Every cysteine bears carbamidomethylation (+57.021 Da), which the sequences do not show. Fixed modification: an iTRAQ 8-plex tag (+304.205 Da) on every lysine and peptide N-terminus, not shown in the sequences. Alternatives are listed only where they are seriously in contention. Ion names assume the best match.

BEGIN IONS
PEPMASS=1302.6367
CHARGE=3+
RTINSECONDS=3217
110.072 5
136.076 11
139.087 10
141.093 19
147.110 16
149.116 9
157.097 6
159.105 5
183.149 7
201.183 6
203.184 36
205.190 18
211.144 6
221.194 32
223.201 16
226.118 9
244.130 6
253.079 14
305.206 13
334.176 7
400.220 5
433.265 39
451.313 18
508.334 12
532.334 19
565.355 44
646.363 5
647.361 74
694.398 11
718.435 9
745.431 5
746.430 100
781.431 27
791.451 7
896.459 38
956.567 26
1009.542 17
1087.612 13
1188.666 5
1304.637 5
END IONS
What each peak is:
y1 +K: 451.31
y2 +G: 508.33
y3 +G: 565.36
b1 +Q: 433.27
b2 +V: 532.33
b3 +N(deam): 647.36
b4 +V: 746.43
a4: 718.44
VG internal: 157.10
immonium Y: 136.08
Top candidate: QVN(deam)VPVMTNADCDSVYGIVGDGVVCIDGTGGK
How sure: 60%
Measured neutral mass: 3904.888 Da

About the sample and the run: Organism of origin: Penaeus vannamei. Digestion protease: trypsin. For these measurements the instrument was Q Exactive HF.